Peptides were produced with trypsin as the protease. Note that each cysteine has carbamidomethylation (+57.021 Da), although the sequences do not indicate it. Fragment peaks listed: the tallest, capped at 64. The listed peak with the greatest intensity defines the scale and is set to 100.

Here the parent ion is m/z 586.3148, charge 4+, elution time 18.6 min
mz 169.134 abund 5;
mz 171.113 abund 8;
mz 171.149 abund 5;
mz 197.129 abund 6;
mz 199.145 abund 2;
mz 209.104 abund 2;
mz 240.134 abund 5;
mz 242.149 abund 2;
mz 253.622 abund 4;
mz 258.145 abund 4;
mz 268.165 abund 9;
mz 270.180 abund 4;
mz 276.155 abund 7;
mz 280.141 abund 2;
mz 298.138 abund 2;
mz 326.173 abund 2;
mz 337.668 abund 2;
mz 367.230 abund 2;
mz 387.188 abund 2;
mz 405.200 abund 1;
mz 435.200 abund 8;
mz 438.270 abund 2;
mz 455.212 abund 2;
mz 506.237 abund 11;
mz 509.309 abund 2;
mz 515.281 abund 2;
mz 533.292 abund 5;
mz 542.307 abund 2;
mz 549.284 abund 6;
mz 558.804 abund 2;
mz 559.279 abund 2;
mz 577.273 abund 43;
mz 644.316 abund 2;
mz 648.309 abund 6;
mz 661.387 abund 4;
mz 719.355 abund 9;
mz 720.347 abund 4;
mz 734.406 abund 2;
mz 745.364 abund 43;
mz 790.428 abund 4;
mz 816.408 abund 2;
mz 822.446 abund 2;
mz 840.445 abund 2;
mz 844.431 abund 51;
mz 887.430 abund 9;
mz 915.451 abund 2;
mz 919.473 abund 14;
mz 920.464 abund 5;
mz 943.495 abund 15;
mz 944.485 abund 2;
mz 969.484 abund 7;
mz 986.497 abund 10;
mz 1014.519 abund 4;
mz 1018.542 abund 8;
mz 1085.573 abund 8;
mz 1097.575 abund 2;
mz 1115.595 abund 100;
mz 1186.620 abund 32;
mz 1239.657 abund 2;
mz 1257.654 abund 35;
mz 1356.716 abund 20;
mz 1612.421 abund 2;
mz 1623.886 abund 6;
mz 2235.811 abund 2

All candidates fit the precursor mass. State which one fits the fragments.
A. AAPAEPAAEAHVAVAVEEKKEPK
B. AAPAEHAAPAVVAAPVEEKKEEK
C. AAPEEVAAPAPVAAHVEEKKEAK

B
Matched b and y ion counts: 2 for A, 20 for B and 3 for C.

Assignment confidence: 0.99
Labelled peaks:
276.155,y(2) +EK
405.200,y(3) +E
533.292,y(4) +K
661.387,y(5) +K
790.428,y(6) +E
919.473,y(7) +E
1018.542,y(8) +V
1115.595,y(9) +P
1186.620,y(10) +A
1257.654,y(11) +A
1356.716,y(12) +V
1623.886,y(15) +PAV
240.134,b(3) +AAP
577.273,b(6) +AEH
648.309,b(7) +A
719.355,b(8) +A
816.408,b(9) +P
887.430,b(10) +A
986.497,b(11) +V
1085.573,b(12) +V
258.145,y(2)-H2O
387.188,y(3)-H2O
515.281,y(4)-H2O
1097.575,y(9)-H2O
1239.657,y(11)-H2O
943.495,y(18)-NH3(2+)
169.134,internal PV-CO
171.113,internal AV
171.149,internal VV-CO
197.129,internal PV
199.145,internal VV
209.104,internal HA
242.149,internal VAA
268.165,internal PAV
270.180,internal AVV
280.141,internal HAA
298.138,internal PAE
326.173,internal PVE
435.200,internal PAEH
438.270,internal PAVVA
455.212,internal PVEE
506.237,internal PAEHA
509.309,internal PAVVAA